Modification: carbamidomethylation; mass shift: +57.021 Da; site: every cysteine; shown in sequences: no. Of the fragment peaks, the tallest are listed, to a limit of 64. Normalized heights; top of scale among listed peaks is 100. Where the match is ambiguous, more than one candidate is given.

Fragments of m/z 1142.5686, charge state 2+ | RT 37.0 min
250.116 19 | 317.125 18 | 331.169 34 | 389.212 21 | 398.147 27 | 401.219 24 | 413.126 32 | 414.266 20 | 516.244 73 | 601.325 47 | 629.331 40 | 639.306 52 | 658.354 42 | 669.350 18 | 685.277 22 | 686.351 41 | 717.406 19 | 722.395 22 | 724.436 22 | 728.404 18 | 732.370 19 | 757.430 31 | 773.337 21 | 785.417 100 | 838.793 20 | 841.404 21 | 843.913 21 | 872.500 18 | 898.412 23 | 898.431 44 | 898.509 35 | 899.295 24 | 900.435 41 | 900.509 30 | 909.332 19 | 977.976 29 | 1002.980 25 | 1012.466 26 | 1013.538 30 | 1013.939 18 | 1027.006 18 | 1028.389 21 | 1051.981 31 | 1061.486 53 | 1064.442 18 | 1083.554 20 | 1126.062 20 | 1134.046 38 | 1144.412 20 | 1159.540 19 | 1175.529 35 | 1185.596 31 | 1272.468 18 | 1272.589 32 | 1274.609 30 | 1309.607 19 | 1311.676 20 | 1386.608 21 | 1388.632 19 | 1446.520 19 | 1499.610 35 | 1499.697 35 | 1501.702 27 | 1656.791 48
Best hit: SLEWIGVINPNYGTTSYNQK
Chance of being right: 99%
Formula: C103H154N26O33
Error: +2.4 ppm
Share of listed intensity explained: 38%
Bonds covered: 13 of 19
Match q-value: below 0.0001
Residues the ladder does not order: S1-E3, S16-Y17, N18-K20
Fragment ions:
y3	389.212
y5	639.306
y7	841.404
y8	898.431
y9	1061.486
y10	1175.529
y11	1272.589
y12	1386.608
y13	1499.697
y17 2+	977.976
b4	516.244
b5	629.331
b6	686.351
b7	785.417
b8	898.509
a6	658.354
p-NH3 2+	1134.046

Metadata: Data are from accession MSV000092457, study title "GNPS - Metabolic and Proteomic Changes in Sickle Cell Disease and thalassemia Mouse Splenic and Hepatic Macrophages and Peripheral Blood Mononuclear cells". The biological material was derived from Mus musculus. Proteins were subjected to digestion with trypsin. MS/MS acquired on timsTOF Pro 2.